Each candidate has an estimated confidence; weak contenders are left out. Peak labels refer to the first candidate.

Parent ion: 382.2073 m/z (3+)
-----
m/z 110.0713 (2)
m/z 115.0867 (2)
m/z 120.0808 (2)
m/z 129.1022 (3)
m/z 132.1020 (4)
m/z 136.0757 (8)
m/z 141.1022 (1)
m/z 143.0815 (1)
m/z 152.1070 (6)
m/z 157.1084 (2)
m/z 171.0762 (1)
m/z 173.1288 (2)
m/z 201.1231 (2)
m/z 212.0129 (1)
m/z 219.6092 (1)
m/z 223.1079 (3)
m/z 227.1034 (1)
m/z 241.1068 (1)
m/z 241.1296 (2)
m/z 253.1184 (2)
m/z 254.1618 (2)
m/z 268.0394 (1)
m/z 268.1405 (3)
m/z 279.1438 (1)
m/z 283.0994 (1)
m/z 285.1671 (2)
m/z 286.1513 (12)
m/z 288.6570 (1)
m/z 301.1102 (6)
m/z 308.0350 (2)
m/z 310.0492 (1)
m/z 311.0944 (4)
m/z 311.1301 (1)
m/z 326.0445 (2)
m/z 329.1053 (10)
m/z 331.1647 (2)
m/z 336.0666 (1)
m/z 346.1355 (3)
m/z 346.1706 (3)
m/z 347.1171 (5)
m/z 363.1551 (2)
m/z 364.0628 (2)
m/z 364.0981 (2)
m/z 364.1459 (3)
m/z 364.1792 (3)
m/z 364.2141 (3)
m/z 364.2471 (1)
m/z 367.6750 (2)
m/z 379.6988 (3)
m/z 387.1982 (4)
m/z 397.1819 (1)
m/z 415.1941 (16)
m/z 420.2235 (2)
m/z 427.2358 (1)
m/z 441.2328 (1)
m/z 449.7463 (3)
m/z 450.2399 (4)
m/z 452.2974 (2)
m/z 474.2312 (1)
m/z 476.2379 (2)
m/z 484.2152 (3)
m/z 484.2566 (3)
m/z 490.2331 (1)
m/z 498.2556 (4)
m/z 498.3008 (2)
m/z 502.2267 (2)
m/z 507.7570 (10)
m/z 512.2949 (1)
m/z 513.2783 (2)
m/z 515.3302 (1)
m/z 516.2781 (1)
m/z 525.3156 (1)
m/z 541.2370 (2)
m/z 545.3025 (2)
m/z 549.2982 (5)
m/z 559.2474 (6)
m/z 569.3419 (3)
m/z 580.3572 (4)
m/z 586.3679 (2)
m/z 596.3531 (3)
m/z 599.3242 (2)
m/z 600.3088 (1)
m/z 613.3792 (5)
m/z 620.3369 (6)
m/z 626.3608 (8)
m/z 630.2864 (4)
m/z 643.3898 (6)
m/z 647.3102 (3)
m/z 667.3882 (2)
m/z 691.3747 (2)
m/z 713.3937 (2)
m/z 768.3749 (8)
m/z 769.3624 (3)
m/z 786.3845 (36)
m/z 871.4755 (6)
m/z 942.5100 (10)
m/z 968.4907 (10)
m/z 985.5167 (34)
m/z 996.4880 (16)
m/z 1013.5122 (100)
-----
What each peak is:
m/z 132.1020: y1
m/z 268.1405: b2-H2O
m/z 285.1671: internal-GAR
m/z 286.1513: b2
m/z 387.1982: a3
m/z 397.1819: b3-H2O
m/z 415.1941: b3
m/z 441.2328: b8-H2O++
m/z 450.2399: b8++
m/z 474.2312: a4
m/z 484.2152: b4-H2O
m/z 498.2556: b9-H2O++
m/z 498.3008: y4-NH3
m/z 502.2267: b4
m/z 515.3302: y4
m/z 541.2370: b5-H2O
m/z 559.2474: b5
m/z 569.3419: y5-NH3
m/z 586.3679: y5
m/z 626.3608: y6-NH3
m/z 630.2864: b6
m/z 643.3898: y6
m/z 713.3937: y7-NH3
m/z 768.3749: b7-H2O
m/z 769.3624: b7-NH3
m/z 786.3845: b7
m/z 985.5167: a9
m/z 996.4880: b9-NH3
m/z 1013.5122: b9
First choice: REESGARINI
Confidence: 0.99
PTMs: none
Formula: C46H81N17O17
Theoretical neutral mass: 1143.5996 Da
Precursor mass error: +0.4 ppm
Share of listed intensity explained: 59%
Bond coverage: 8 of 9
Order not fixed by the main ion series: R1-E2

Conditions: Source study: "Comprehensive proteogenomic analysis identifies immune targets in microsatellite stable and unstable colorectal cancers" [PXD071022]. Organism(s): Homo sapiens. The sample: material: primary tumor tissue (large intestine); clinical group: mucinous adenocarcinoma; extract: HLA class I peptides (W6/32 immunoprecipitation). Keep in mind that nobody digested this sample with a protease before measuring it. Tandem mass spectra were obtained on Orbitrap Ascend.